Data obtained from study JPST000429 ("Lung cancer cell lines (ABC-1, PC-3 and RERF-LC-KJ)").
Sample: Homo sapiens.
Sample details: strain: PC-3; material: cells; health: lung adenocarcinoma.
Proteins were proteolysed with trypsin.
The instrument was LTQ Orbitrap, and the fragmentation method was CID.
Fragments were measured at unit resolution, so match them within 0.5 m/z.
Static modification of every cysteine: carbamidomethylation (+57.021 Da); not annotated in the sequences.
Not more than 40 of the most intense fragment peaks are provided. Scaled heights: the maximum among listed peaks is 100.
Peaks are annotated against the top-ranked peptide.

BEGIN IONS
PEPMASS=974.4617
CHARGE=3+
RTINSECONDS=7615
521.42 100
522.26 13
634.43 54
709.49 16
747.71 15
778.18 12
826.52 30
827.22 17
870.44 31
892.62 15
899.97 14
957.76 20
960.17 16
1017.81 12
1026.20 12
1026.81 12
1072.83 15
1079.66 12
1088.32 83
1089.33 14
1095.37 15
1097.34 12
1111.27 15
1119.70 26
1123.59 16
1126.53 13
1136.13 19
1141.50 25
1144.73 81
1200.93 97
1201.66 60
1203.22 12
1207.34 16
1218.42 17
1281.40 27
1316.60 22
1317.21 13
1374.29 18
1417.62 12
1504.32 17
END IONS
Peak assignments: [(521.42, "y4"), (634.43, "y5"), (747.71, "y6"), (1123.59, "y9"), (709.49, "y11^2"), (1026.81, "y17^2"), (1119.70, "y18^2"), (870.44, "b8"), (826.52, "b15^2"), (899.97, "b16^2"), (1088.32, "b19^2"), (1144.73, "b20^2"), (1200.93, "b21^2"), (1281.40, "b22^2"), (1374.29, "b24^2"), (957.76, "b17^2 or b9"), (1316.60, "b23^2 or y22-18^2"), (1417.62, "y11 or y24^2"), (522.26, "y4 13C")]
Best match: SAIGLELWSMTSDIFFDNFIICADR (probable, 90%)
Modifications: only the fixed ones | Elemental formula: C132H197N31O40S2 | Precursor mass error: -4.9 ppm | Cleavages seen: 10 of 24 | Protein: Calnexin (CANX, P27824) | Position in protein: 420-444 | Protein's organism: Homo sapiens | Measured neutral mass: 2920.363 Da | Termini: one end was not made by the enzyme | Stretches of unproven order: S1-L7, S9-I14, D17-F19, A23-D24